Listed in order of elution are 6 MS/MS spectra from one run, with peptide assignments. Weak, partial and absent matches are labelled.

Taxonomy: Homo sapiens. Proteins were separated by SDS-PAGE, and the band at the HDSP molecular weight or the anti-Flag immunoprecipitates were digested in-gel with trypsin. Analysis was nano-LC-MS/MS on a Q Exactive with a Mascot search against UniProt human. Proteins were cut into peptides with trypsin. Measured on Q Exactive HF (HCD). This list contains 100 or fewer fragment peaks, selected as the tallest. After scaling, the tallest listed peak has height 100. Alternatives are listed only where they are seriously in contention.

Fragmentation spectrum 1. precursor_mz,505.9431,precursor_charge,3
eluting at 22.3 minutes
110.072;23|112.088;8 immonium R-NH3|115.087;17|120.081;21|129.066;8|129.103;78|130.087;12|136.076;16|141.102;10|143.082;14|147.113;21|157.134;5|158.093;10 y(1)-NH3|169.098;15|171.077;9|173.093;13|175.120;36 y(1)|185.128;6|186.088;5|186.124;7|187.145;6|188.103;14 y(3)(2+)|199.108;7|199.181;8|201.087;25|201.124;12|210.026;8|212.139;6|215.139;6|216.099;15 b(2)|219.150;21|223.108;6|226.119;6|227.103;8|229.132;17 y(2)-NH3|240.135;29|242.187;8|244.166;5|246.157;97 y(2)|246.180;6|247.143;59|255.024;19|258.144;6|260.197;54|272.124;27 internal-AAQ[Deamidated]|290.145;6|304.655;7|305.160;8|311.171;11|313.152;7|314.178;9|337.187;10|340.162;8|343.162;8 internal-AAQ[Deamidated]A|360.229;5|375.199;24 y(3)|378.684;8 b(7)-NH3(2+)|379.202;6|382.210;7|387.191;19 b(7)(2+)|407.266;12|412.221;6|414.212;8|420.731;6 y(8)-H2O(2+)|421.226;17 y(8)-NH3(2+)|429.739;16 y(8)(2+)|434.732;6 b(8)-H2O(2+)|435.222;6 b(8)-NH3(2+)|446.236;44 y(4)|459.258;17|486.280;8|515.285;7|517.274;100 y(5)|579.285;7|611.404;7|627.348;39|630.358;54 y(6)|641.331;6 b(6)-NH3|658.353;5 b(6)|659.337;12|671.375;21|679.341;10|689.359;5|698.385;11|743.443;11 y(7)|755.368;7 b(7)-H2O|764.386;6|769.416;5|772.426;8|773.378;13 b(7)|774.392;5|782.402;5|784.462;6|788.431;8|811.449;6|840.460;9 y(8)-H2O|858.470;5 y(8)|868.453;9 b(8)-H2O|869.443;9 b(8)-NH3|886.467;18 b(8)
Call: NTKKEGDLIAAQ[Deamidated]AR
Match confidence: 99%
Chemical formula: C63H110N20O23
Mass error: +1.4 ppm
Bond coverage: 9 of 13
Source protein: Prelamin-A/C (LMNA, P02545)
Protein positions: 120-133
Precursor neutral mass: 1514.807 Da
Order taken from the database: N1-T2, K3-G6

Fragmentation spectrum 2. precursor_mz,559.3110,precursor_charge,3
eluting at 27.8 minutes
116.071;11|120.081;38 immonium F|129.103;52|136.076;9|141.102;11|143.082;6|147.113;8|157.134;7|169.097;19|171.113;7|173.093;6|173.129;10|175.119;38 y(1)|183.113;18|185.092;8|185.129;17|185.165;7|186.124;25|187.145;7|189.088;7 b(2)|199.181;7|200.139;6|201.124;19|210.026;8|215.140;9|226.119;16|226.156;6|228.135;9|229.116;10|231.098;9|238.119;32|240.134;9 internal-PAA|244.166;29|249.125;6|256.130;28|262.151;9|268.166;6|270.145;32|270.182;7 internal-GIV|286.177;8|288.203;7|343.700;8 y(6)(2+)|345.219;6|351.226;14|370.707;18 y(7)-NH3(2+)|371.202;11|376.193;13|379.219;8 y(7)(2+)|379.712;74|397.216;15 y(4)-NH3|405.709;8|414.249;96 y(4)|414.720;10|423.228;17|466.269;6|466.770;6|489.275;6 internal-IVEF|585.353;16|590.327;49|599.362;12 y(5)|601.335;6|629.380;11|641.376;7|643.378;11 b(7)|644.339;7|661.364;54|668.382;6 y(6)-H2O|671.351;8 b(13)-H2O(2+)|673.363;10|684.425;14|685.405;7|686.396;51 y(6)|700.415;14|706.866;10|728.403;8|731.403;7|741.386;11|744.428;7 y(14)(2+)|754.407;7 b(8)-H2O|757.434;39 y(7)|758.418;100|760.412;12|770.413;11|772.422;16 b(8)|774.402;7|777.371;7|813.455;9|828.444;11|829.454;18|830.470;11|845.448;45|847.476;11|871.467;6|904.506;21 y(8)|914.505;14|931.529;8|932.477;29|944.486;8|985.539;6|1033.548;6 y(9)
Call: STGKGIVEFASK[Carbamidomethyl]PAAR
Match confidence: 90%
Chemical formula: C73H122N22O23
Mass error: +3.5 ppm
Bond coverage: 8 of 15
Source protein: Splicing factor, proline- and glutamine-rich (SFPQ, P23246)
Protein positions: 410-425
Precursor neutral mass: 1674.911 Da
Order taken from the database: S1-T2, G3-V7, P13-A15

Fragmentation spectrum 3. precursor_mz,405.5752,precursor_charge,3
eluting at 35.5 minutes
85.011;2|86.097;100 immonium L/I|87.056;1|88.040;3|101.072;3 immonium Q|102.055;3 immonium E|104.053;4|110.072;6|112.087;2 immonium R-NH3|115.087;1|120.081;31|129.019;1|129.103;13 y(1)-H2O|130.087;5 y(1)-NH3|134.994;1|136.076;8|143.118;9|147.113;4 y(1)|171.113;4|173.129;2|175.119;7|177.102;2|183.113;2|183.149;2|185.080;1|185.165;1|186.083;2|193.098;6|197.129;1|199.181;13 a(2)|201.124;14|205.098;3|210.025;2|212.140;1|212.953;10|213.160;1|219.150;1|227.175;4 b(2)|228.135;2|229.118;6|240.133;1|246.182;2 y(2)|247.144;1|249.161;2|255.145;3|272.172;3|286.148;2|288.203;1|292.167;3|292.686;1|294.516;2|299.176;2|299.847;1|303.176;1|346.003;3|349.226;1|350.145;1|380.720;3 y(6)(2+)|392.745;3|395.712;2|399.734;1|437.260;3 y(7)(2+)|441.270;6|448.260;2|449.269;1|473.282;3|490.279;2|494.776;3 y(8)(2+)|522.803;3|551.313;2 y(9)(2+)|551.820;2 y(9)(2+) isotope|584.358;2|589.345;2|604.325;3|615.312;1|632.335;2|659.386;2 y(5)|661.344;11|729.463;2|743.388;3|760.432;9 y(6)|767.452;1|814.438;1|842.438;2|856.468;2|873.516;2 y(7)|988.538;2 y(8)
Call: LLN[Deamidated]LTERQVK
Match confidence: 45%
Lower-ranked matches: ILN[Deamidated]LTERQVK (confidence 45%)
Precursor neutral mass: 1213.704 Da

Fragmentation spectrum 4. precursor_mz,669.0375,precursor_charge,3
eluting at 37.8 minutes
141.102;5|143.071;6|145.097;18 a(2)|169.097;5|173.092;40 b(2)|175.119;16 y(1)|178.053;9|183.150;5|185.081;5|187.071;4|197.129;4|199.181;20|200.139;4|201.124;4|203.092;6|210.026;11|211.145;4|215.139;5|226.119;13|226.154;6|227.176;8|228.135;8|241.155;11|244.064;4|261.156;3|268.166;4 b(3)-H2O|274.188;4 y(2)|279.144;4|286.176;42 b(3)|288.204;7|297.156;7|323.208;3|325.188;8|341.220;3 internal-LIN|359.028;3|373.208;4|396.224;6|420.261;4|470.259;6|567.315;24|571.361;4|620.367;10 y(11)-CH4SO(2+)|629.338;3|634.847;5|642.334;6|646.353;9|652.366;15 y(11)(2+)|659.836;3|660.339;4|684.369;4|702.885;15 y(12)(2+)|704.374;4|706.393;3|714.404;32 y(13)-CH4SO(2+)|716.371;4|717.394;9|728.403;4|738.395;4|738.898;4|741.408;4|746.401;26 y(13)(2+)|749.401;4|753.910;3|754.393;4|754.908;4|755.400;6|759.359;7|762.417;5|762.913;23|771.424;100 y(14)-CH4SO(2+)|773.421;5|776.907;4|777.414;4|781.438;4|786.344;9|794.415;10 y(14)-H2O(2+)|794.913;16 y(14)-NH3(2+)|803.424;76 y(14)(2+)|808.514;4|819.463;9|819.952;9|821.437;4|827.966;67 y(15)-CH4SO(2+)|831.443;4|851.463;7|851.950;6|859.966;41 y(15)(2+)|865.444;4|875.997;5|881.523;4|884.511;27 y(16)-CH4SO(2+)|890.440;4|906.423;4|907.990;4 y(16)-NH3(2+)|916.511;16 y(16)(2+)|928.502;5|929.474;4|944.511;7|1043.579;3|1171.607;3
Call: TALINSTGEEVAM[Oxidation]RKLVR isolated at M+1
Match confidence: 90%
Chemical formula: C84H150N26O28S
Bond coverage: 8 of 17
Source protein: Prelamin-A/C (LMNA, P02545)
Protein positions: 528-545
Precursor neutral mass: 2004.091 Da (M+1 peak)
Order taken from the database: T1-A2, G8-L16

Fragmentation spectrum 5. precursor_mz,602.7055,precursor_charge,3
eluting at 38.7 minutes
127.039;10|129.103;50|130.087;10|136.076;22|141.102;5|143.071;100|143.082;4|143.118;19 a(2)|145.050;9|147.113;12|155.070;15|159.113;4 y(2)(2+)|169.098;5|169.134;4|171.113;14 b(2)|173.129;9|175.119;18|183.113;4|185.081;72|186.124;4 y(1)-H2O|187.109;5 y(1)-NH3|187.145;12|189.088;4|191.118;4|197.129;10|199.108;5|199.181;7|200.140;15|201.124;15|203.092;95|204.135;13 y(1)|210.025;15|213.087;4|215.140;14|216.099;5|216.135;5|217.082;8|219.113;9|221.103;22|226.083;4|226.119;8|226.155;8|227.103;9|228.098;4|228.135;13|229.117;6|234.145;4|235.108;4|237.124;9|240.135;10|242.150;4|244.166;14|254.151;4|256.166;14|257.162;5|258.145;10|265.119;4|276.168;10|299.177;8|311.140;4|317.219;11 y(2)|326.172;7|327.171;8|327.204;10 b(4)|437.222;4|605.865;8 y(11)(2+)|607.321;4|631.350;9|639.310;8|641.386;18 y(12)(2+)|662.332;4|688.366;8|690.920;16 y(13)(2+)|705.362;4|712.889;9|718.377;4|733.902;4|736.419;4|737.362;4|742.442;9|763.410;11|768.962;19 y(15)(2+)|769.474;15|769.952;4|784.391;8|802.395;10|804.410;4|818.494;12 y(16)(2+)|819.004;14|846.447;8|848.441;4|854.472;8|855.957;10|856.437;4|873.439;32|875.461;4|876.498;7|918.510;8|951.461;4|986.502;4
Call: AVVGVVAGGGRIDKPILK[Carbamidomethyl]
Match confidence: 20%
Lower-ranked matches: AVVGVVAGGGRIDK[Carbamidomethyl]PILK (confidence 15%)
Precursor neutral mass: 1805.095 Da

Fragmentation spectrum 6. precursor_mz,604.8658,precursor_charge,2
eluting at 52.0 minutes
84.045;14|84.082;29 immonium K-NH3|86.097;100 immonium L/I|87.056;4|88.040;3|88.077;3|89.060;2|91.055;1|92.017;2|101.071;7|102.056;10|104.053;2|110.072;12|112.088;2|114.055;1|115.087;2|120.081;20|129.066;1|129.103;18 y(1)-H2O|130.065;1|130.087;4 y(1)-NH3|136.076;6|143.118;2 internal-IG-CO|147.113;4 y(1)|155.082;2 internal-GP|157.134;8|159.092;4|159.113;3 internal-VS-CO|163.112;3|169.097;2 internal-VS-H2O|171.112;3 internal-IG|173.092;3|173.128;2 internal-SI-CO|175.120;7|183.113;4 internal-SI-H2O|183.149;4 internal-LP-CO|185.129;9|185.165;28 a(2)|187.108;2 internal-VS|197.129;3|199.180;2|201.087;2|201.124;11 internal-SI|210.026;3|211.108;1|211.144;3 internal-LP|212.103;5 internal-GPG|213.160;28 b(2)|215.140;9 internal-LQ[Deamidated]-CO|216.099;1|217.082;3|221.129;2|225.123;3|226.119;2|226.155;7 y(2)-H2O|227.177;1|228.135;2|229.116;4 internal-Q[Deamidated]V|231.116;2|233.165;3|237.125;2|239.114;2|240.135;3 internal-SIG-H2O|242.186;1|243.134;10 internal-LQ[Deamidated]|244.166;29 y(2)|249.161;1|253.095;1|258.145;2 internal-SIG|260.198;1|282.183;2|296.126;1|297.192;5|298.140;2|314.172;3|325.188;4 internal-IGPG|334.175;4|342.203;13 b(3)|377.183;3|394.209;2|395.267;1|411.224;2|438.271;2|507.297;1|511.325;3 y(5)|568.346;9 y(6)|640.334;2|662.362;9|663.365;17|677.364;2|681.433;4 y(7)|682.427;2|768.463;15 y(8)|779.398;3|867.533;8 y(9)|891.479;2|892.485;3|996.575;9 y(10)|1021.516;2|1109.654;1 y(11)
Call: VLQ[Deamidated]VSIGPGLPK
Match confidence: 99%
Chemical formula: C56H97N13O16
Mass error: -0.5 ppm
Bond coverage: 9 of 11
Source protein: Unconventional myosin-Ie (MYO1E, Q12965)
Protein positions: 915-926
Precursor neutral mass: 1207.717 Da
Order taken from the database: P8-L10